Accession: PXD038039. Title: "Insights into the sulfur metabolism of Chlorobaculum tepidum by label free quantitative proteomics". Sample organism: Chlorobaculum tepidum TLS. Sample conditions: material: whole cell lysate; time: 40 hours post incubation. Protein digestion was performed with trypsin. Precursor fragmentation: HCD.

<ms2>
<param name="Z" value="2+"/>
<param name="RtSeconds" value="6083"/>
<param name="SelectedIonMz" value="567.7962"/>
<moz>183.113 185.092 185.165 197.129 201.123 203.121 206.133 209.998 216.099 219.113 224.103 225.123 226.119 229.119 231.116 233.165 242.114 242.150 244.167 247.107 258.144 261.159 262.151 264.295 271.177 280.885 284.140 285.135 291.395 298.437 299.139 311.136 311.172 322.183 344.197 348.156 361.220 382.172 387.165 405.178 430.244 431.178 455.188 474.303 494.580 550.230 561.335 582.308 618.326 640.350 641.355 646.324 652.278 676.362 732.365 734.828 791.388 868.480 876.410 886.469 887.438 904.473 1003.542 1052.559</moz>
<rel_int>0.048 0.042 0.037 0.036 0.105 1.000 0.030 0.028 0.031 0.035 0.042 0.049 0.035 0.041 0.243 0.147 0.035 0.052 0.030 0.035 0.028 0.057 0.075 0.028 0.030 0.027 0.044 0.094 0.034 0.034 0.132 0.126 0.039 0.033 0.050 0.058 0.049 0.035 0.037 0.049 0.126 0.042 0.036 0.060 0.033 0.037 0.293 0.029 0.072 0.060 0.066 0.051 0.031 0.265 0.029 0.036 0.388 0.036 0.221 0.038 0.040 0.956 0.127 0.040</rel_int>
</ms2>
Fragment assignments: 262.15 is y_2 | 361.22 is y_3 | 474.30 is y_4 | 561.34 is y_5 | 676.36 is y_6 | 791.39 is y_7 | 904.47 is y_8 | 1003.54 is y_9 | 231.12 is b_2 | 344.20 is b_3 | 886.47 is y_8-H2O | 887.44 is y_8-NH3 | 203.12 is a_2 | 183.11 is internal SL-H2O | 201.12 is internal SL | 229.12 is internal LD | 431.18 is internal LDDS
First choice: MVLDDSLVSR [0.99]
PTMs: none; Chemical formula: C47H83N13O17S; Error: +2.5 ppm; Matched intensity: 61%; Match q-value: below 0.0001; Stretches of unproven order: S9-R10